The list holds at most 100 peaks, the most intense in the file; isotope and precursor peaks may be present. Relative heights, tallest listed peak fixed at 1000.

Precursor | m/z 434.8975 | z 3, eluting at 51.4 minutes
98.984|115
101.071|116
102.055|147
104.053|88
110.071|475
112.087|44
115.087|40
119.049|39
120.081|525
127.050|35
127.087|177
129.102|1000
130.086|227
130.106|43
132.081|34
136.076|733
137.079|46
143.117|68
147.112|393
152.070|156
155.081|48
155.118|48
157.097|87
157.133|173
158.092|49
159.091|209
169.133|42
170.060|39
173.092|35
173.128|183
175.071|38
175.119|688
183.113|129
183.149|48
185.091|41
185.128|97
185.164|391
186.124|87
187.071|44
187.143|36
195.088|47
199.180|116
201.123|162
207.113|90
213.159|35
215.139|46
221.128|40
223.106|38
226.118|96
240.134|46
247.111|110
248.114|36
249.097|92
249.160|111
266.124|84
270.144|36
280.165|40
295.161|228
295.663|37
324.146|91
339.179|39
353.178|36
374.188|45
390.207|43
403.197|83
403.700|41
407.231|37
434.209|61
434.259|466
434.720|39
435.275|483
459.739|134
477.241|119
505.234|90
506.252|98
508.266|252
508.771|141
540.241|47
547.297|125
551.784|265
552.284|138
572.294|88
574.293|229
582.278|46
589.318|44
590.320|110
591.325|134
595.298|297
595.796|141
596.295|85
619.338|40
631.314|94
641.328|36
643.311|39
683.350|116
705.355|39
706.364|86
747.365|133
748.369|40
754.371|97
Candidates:
1) LSSPLTDSGNRR (confidence 0.99)
Mods: none | Precursor error: +1.5 ppm | Matched intensity: 25% | Bonds covered: 7 of 11 | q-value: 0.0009 | Protein: tRNA (uracil(54)-C(5))-methyltransferase (TRM2, P33753) | Taxon: Saccharomyces cerevisiae | Measured neutral mass: 1301.671 Da
Explained peaks:
112.087 imm(R-NH3)
158.092 y1-NH3
173.128 a2
175.119 y1
183.113 b2-H2O
201.123 b2
270.144 b3-H2O
295.161 y5^2
295.663 y5^2 M+1
339.179 y9^3
403.197 y7^2
403.700 y7^2 M+1
459.739 y8^2
508.266 y9^2
508.771 y9^2 M+1
551.784 y10^2
552.284 y10^2 M+1
572.294 y5-NH3
589.318 y5
595.298 y11^2
595.796 y11^2 M+1
596.295 y11^2 M+2

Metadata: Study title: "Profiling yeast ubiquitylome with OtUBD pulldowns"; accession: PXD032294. Sample species: Saccharomyces cerevisiae. Sample details: material: whole cell lysate, affinity pulldown eluate; medium: YPD; time: mid-exponential phase. The peptides result from digestion with trypsin. The peptides were measured on Q Exactive.